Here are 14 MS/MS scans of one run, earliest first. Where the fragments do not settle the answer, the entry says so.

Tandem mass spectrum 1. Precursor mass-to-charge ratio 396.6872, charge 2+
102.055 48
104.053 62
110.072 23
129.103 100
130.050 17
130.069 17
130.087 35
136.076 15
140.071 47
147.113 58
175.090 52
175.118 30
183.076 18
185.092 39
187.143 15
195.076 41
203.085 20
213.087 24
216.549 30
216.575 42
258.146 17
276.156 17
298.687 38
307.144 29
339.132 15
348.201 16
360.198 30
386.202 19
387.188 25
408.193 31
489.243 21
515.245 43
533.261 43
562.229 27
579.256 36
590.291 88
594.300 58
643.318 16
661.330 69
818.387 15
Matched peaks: 175.118 = y1 +R | 360.198 = y3 +QG | 489.243 = y4 +E | 590.291 = y5 +T | 661.330 = y6 +A | 203.085 = b2 +MA | 643.318 = y6-H2O | 175.090 = a2 | 102.055 = E immonium | 104.053 = M immonium
First choice: MATEQGR
Reliability: secure
Other possibilities: -
Bonds covered: 5 of 6 | Source protein: Leukotriene A-4 hydrolase (LTA4H, P09960)

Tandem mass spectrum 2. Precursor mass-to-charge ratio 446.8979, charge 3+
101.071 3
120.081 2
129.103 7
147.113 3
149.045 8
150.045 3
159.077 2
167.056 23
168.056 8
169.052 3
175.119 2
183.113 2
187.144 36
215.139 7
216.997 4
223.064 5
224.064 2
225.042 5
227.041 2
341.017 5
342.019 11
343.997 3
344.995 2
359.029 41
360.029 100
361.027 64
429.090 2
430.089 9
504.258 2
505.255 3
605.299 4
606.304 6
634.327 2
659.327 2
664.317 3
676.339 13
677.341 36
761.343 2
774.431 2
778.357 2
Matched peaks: 147.113 = y1 +K | 774.431 = y7 | 634.327 = y11^2 | 159.077 = b2 +AS | 129.103 = y1-H2O | 120.081 = F immonium
First choice: ASDYKSAHKGFK
Reliability: probable
Other possibilities: -
Bonds covered: 4 of 11 | Source protein: Myelin basic protein (MBP, P02686)

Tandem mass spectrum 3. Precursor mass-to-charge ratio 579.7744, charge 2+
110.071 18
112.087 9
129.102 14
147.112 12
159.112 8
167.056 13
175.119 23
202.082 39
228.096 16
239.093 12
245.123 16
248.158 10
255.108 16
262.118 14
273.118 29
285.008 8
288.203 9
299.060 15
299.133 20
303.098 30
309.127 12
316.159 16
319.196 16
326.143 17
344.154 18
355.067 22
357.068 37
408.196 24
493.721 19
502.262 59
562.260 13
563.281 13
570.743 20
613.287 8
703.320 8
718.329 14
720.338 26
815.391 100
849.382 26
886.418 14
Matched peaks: 147.112 = y1 +K | 502.262 = y6 | 316.159 = y7^2 +E | 718.329 = y8 +S | 815.391 = y9 +P | 408.196 = y9^2 | 886.418 = y10 +A | 202.082 = b3 +SGG | 273.118 = b4 +A | 344.154 = b5 +A | 129.102 = y1-H2O | 613.287 = y7-H2O | 255.108 = b4-H2O | 326.143 = b5-H2O | 245.123 = a4 | 299.133 = int PGSG
First choice: SGGAAPSEPGSGGK
Reliability: secure
Other possibilities: -
Bonds covered: 7 of 13

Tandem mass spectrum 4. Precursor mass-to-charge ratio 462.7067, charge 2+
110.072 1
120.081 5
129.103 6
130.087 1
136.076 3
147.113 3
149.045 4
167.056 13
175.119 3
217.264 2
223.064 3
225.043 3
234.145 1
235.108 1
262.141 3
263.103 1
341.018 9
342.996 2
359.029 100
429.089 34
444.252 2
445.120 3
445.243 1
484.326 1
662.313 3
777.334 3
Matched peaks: 175.119 = y1 +R | 662.313 = y5 | 777.334 = y6 +D | 263.103 = b2 +FD | 235.108 = a2 | 120.081 = F immonium
First choice: FDEETQR
Reliability: probable
Other possibilities: -
Bonds covered: 3 of 6 | Source protein: LIM domain kinase 1 (LIMK1, P53667)

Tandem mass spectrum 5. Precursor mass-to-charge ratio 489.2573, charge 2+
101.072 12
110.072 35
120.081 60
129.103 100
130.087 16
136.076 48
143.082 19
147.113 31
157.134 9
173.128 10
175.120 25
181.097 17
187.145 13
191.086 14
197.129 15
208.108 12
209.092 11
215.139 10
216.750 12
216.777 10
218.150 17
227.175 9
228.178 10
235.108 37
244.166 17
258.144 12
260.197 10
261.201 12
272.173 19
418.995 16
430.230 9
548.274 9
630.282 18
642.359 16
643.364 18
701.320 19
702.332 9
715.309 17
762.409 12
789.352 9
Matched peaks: 147.113 = y1 +K | 129.103 = y1-H2O | 130.087 = y1-NH3 | 258.144 = y2-NH3 | 101.072 = a1 | 120.081 = F immonium
First choice: QIQFADQK
Reliability: uncertain
Other possibilities: -

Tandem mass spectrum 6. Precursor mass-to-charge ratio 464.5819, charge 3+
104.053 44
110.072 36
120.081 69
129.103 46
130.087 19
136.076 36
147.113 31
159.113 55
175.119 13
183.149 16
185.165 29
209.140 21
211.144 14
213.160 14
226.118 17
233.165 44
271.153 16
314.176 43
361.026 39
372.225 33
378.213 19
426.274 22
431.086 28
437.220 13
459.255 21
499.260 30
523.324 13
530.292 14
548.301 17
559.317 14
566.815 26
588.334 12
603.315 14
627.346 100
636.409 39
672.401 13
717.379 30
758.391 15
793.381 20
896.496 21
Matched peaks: 175.119 = y1 +R | 226.118 = y3^2 +EF | 793.381 = y6 +DVQ | 603.315 = y10^2 | 159.113 = a2 | 120.081 = F immonium
First choice: SVGNIKDVQEFR
Reliability: probable
Other possibilities: -
Bonds covered: 4 of 11 | Source protein: Glutamate receptor 3 (GRIA3, P42263)
Probably co-isolated: SKPIPIMPASPQK (3+), giving 147.113 = y1 | 372.225 = y3 | 426.274 = b4 | 459.255 = y4 | 523.324 = b5 | 530.292 = y5 | 627.346 = y6 | 636.409 = b6 | 758.391 = y7

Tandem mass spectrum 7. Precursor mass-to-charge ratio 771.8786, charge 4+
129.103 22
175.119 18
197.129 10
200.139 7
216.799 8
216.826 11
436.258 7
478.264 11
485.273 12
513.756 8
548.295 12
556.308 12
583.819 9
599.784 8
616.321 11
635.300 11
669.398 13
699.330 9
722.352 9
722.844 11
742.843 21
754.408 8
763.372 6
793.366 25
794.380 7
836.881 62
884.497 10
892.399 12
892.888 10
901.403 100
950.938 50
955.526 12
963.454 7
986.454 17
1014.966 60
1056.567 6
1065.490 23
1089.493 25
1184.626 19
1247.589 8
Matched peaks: 175.119 = y1 +R | 513.756 = y9^2 | 599.784 = y11^2 +GD | 635.300 = y12^2 +A | 699.330 = y13^2 +Q | 742.843 = y14^2 +S | 793.366 = y15^2 +T | 836.881 = y16^2 +S | 901.403 = y17^2 +E | 950.938 = y18^2 +V | 986.454 = y19^2 +A | 1014.966 = y20^2 +G | 1065.490 = y21^2 +T | 200.139 = b2 +KA | 485.273 = b5 +EGV | 556.308 = b6 +A | 669.398 = b7 +L | 884.497 = b9 +TN | 955.526 = b10 +A | 478.264 = b10^2 | 1056.567 = b11 +T | 1184.626 = b13 +GA | 892.399 = y17-H2O^2 | 892.888 = y17-NH3^2 | 548.295 = b12-H2O^2 | 583.819 = b13-H2O^2
First choice: KAEGVALTNATGAVESTSQAGDRGSVSSYDR
Reliability: secure
Other possibilities: -
Bonds covered: 18 of 30 | Source protein: Protein kinase C and casein kinase substrate in neurons protein 1 (PACSIN1, Q9BY11)

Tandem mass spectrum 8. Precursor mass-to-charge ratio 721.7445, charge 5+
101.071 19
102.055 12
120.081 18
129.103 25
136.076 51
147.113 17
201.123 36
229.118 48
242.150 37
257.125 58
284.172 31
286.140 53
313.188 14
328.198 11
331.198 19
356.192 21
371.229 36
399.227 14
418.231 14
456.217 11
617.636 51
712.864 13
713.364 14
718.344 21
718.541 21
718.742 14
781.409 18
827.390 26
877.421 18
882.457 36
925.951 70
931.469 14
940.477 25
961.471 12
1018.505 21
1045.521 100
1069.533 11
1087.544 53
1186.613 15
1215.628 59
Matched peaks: 147.113 = y1 +K | 931.469 = y8 | 1018.505 = y9 +S | 129.103 = y1-H2O | 102.055 = a1 | 718.344 = precursor-NH3^5 | 101.071 = Q immonium | 120.081 = F immonium | 136.076 = Y immonium | 718.541 = precursor-NH3^5+i | 718.742 = precursor-NH3^5+2i
First choice: EKEDLHPDPEIQSVKDETFGEYSDSDEKPLK
Reliability: uncertain
Other possibilities: -

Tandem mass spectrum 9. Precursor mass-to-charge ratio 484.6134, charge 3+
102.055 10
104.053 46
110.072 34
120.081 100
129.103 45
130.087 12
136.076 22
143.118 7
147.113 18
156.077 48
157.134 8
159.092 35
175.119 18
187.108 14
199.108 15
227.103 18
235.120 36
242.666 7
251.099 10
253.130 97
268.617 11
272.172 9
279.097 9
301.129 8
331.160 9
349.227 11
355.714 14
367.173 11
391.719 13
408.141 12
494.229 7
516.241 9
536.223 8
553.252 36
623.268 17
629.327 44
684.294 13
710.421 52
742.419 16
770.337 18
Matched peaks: 175.119 = y1 +R | 242.666 = y4^2 +PVI | 710.421 = y6 +PE | 355.714 = y6^2 | 516.241 = b6 | 629.327 = b7 +L | 102.055 = E immonium
First choice: KGADSGLLPEPVIR
Reliability: probable
Other possibilities: -
Bonds covered: 5 of 13 | Source protein: Ankyrin-2 (ANK2, Q01484)

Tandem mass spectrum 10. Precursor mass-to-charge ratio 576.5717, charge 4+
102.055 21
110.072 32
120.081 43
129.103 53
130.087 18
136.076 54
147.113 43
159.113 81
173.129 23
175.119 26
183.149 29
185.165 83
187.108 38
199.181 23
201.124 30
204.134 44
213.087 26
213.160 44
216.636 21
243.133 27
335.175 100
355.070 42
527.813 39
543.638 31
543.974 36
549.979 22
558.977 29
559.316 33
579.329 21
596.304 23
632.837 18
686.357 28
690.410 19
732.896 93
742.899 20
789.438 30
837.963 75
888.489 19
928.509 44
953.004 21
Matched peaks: 147.113 = y1 +K | 928.509 = y8 | 632.837 = y11^2 +QAH | 732.896 = y13^2 +SI | 789.438 = y14^2 +L | 837.963 = y15^2 +P | 558.977 = y15^3 | 888.489 = y16^2 +T | 953.004 = y17^2 +E | 213.160 = b2 +VL | 129.103 = y1-H2O | 130.087 = y1-NH3 | 185.165 = a2 | 102.055 = E immonium | 110.072 = H immonium | 559.316 = y15^3+i
First choice: VLSVETPLSIQAHPNKELAEK
Reliability: probable
Other possibilities: -
Bonds covered: 9 of 20 | Source protein: Mannose-6-phosphate isomerase (MPI, P34949)

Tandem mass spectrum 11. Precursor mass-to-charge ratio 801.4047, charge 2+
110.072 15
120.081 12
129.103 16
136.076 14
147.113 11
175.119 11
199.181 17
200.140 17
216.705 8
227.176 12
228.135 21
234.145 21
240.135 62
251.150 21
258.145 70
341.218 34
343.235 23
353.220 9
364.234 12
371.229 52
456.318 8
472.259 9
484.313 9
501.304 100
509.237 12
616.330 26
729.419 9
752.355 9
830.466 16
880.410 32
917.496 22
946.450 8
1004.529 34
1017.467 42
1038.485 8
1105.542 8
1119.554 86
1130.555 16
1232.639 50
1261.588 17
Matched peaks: 175.119 = y1 +R | 752.355 = y5 | 880.410 = y7 +GA | 1017.467 = y8 +H | 509.237 = y8^2 | 1130.555 = y9 +I | 1261.588 = y10 +M | 228.135 = b2 +NL | 341.218 = b3 +L | 472.259 = b4 +M | 200.140 = a2 | 110.072 = H immonium | 136.076 = Y immonium
First choice: NLLMIHGAWNYNR
Reliability: secure
Other possibilities: -
Bonds covered: 7 of 12 | Source protein: Phospholipid-transporting ATPase IA (ATP8A1, Q9Y2Q0)

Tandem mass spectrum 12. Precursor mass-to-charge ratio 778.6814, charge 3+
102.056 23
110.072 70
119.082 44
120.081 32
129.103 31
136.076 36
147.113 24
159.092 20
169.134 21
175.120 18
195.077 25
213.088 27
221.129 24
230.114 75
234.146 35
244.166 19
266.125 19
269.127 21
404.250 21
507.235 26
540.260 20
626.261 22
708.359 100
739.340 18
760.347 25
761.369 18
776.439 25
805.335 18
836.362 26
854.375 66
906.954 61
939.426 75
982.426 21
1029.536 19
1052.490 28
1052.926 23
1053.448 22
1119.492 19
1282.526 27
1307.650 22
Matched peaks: 147.113 = y1 +K | 234.146 = y2 +S | 708.359 = y6 | 939.426 = y8 +C[Carbamidomethyl]A | 626.261 = b5 | 739.340 = b6 +L | 854.375 = b7 +D | 1282.526 = b11 | 129.103 = y1-H2O | 836.362 = b7-H2O | 102.056 = a1 | 213.088 = int DP | 110.072 = H immonium | 120.081 = F immonium
First choice: EMEHVLDPDSELC[Carbamidomethyl]APFTESK
Reliability: probable
Other possibilities: -
Bonds covered: 8 of 19 | Source protein: UPF0606 protein KIAA1549L (KIAA1549L, Q6ZVL6)

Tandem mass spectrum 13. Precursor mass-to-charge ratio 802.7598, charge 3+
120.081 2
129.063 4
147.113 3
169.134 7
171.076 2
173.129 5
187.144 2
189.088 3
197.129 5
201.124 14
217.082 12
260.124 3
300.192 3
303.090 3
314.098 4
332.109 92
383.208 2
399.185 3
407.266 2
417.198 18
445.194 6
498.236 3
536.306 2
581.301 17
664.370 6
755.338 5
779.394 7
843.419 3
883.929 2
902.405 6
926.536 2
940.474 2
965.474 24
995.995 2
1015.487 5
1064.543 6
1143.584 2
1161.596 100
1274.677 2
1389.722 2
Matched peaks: 147.113 = y1 +K | 843.419 = y8 | 883.929 = y16^2 | 940.474 = y17^2 +I | 201.124 = b2 +SI | 300.192 = b3 +V | 995.995 = y18-NH3^2 | 173.129 = a2 | 120.081 = F immonium
First choice: SIVVQIGIADYFKEPSSPEAQK
Reliability: probable
Other possibilities: -
Bonds covered: 6 of 21 | Source protein: F-box only protein 41 (FBXO41, Q8TF61)
Probably co-isolated: TDDIPVWDQEFLK (2+), giving 217.082 = b2 | 332.109 = b3 | 407.266 = y3 | 445.194 = b4 | 536.306 = y4 | 664.370 = y5 | 779.394 = y6 | 965.474 = y7 | 1064.543 = y8 | 1161.596 = y9 | 1274.677 = y10

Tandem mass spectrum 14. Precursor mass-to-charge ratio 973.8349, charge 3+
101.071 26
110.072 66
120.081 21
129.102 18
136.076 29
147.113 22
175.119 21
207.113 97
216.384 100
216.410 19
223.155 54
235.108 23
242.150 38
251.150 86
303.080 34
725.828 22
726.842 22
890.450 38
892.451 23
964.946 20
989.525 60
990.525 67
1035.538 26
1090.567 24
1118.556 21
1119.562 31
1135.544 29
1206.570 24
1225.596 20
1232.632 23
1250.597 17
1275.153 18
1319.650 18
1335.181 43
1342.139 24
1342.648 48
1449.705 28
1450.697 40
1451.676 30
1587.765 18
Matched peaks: 175.119 = y1 +R | 1135.544 = y11 | 1206.570 = y12 +A | 1319.650 = y13 +L | 1450.697 = y14 +M | 1587.765 = y15 +H | 1335.181 = y25^2 | 890.450 = y25^3 | 251.150 = b2 +HL | 1225.596 = y23-NH3^2 | 990.525 = b19-H2O^2 | 223.155 = a2 | 242.150 = int LAG | 110.072 = H immonium
First choice: HLTTSITTLNHLHMLAGGVDSLEAMTR
Reliability: probable
Other possibilities: -
Bonds covered: 7 of 26 | Source protein: Vacuolar protein sorting-associated protein 53 homolog (VPS53, Q5VIR6)

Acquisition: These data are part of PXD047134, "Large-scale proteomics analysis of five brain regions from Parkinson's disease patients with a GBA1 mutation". Taxon: Homo sapiens. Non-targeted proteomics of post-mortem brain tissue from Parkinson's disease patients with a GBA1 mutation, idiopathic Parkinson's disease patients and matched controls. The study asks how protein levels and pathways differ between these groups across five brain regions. Experimental condition: material: brain tissue; clinical group: idiopathic Parkinson's disease. The proteins had been digested by trypsin. The instrument was Q Exactive HF, and the fragmentation method was HCD.